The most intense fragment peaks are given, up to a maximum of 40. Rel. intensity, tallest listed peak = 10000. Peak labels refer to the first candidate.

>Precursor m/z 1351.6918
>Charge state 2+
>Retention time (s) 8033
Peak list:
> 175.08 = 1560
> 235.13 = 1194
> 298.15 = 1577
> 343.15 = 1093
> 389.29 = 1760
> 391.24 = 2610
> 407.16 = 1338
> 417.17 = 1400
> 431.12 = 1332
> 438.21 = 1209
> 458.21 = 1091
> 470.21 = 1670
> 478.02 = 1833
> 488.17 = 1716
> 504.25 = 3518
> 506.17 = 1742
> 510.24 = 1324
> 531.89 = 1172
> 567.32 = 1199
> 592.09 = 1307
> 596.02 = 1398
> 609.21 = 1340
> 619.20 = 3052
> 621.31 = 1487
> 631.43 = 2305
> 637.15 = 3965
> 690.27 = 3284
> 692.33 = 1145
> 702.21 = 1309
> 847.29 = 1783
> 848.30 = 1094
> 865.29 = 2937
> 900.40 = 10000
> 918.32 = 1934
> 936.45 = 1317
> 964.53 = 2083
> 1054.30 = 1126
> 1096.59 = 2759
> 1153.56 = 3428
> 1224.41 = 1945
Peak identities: y1 at 175.08; y3 at 391.24; y4 at 504.25; y5 at 619.20; y6 at 690.27; y8 at 900.40; y10 at 1096.59; y11 at 1153.56; b2 at 235.13; b5 at 506.17; b6 at 637.15; b8 at 865.29; b9 at 964.53; b4-H2O at 417.17; b5-H2O at 488.17; b8-H2O at 847.29; a4 at 407.16; a6 at 609.21; a9 at 936.45; b8-H2O iso1 at 848.30
Peptide: YAVTAMLDVALNSEAGPVPLADISER
Reliability: 99%
Mods: none
Molecular formula: C118H192N30O40S
Calculated monoisotopic mass: 2701.3633 Da
Error: +2.1 ppm
Bonds covered: 13 of 25
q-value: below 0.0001
Residues the ladder does not order: Y1-A2, V3-A5, L7-D8, A10-A15, P17-V18, P19-L20, S24-E25

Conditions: Species sampled: Salmonella phage SPN3US. Sample conditions: material: cells; medium: M9CA medium with glucose. The peptides come from proteins digested with trypsin. Measured on Orbitrap Fusion Lumos. Expect fragment mass errors of up to 0.5 m/z.